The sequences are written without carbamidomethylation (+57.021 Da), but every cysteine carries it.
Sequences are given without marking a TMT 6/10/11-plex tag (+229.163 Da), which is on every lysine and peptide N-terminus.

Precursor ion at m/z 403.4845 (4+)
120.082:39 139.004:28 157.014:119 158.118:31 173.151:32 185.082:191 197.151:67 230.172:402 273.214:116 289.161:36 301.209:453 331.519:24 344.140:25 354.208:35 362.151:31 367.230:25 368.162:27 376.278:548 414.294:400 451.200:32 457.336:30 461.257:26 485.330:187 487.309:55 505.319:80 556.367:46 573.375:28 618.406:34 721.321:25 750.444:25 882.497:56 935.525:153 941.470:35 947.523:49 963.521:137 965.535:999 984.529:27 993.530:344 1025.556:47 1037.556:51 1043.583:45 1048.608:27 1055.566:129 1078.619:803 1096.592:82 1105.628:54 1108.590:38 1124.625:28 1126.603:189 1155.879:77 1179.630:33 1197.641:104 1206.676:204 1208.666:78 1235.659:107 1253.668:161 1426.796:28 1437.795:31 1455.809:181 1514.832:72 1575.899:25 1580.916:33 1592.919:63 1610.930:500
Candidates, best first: unassigned
Measured neutral mass: 1609.909 Da

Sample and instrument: Sample: Cupriavidus necator H16. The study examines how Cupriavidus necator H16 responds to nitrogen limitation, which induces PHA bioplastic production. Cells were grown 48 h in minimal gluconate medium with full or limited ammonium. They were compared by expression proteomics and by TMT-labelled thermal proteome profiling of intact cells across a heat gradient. Sample details: strain: H16; material: cells. Protease for the digest: trypsin. Instrument = Q Exactive. Fragment m/z values are singly charged equivalents where a charge could be assigned, and as recorded otherwise.